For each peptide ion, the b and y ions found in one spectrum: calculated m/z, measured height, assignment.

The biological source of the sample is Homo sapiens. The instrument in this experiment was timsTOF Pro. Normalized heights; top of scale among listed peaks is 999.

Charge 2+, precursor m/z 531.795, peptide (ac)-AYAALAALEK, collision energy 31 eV
276.155 697 y2
277.118 782 b2
348.155 519 b3
389.239 550 y3
419.193 999 b4
460.277 465 y4
531.314 527 y5
532.277 310 b5
603.314 356 b6
644.398 705 y6
715.435 565 y7
786.472 573 y8
949.535 294 y9

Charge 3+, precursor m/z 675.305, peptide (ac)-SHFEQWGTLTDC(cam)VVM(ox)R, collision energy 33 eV
267.109 739 b2
322.154 544 y2
340.665 341 y5++
398.178 585 y6++
414.177 203 b3
421.223 455 y3
429.182 357 b6++
448.702 520 y7++
457.693 650 b7++
508.217 650 b8++
520.291 439 y4
543.220 227 b4
555.768 487 y9++
615.283 601 b10++
671.278 699 b5
672.796 495 b11++
677.318 512 y11++
680.322 999 y5
795.349 926 y6
857.358 463 b6
879.403 520 y14++
896.396 585 y7
914.379 414 b7
925.398 430 b15++
1009.481 89 y8
1015.427 374 b8
1110.528 179 y9
1128.511 585 b9
1167.550 422 y10
1229.559 81 b10

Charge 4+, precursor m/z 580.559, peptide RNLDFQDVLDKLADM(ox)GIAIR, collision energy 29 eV
288.203 306 y2
359.240 317 y3
384.235 858 b3
396.208 694 y7++
445.212 729 b7++
472.324 576 y4
499.262 776 b4
529.346 118 y5
646.331 846 b5
666.371 447 y12++
676.381 118 y6
773.419 823 y14++
774.389 411 b6
791.408 999 y7
862.445 176 y8
889.416 423 b7
988.485 400 b8
1101.569 376 b9

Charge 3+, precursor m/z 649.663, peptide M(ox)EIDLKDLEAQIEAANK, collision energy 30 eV
261.156 792 y2
390.169 585 b3
403.230 317 y4
422.730 585 y8++
431.205 999 b7++
505.196 865 b4
532.273 755 y5
552.268 767 b9++
618.280 512 b5
645.357 901 y6
651.816 682 b11++
721.896 646 y13++
773.415 597 y7
779.410 646 y14++
835.952 585 y15++
844.452 767 y8
861.402 524 b7
973.495 134 y9
974.486 122 b8
1174.566 195 b10
1201.606 597 y11

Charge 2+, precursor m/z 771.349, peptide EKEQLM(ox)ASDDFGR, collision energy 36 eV
258.145 410 b2
379.209 368 y3
387.187 347 b3
494.236 195 y4
515.246 179 b4
609.263 610 y5
628.330 58 b5
696.295 379 y6
767.332 999 y7
775.365 131 b6
846.403 179 b7
914.367 558 y8
933.435 126 b8
1027.451 352 y9
1048.462 216 b9
1155.510 263 y10
1284.552 252 y11

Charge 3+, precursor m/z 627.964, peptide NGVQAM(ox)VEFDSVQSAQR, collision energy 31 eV
271.140 302 b3
295.156 335 y5++
303.178 274 y2
374.215 135 y3
399.199 349 b4
461.247 999 y4
470.236 679 b5
589.305 929 y5
617.271 242 b6
688.374 618 y6
716.340 307 b7
775.406 534 y7
845.382 242 b8
890.433 274 y8
992.451 121 b9
1037.501 297 y9
1107.478 46 b10
1166.544 232 y10
1194.510 279 b11